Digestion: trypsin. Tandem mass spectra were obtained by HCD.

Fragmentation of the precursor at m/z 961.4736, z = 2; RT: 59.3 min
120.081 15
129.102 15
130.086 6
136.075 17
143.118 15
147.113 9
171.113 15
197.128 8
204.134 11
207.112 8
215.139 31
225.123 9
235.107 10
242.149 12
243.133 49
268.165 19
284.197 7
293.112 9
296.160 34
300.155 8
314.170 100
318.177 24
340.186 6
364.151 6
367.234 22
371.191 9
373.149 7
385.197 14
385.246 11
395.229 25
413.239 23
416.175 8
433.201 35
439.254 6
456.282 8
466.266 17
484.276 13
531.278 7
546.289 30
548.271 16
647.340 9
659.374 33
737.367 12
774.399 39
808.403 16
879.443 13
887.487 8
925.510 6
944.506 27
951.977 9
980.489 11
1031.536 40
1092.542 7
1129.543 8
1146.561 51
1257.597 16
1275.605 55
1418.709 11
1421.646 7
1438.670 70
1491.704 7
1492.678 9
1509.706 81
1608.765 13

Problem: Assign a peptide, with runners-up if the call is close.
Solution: ELAVAYEDSGIDLLDNGK [very high, 99%]

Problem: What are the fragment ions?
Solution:
129.102 → y1-H2O
130.086 → y1-NH3
136.075 → Imm-Y
143.118 → int. AV-CO
147.113 → y1
171.113 → int. AV
204.134 → y2
207.112 → int. AY-CO
215.139 → a2
225.123 → b2-H2O
235.107 → int. AY
242.149 → int. AVA
243.133 → b2
284.197 → int. LAV
293.112 → int. YE
296.160 → b3-H2O
314.170 → b3
318.177 → y3
364.151 → int. AYE
385.246 → a4
395.229 → b4-H2O
413.239 → b4
416.175 → y4-NH3
433.201 → y4
456.282 → a5
466.266 → b5-H2O
484.276 → b5
546.289 → y5
647.340 → b6
659.374 → y6
774.399 → y7
887.487 → y8
944.506 → y9
1031.536 → y10
1129.543 → y11-NH3
1146.561 → y11
1257.597 → y12-H2O
1275.605 → y12
1421.646 → y13-NH3
1438.670 → y13
1491.704 → y14-H2O
1492.678 → y14-NH3
1509.706 → y14
1608.765 → y15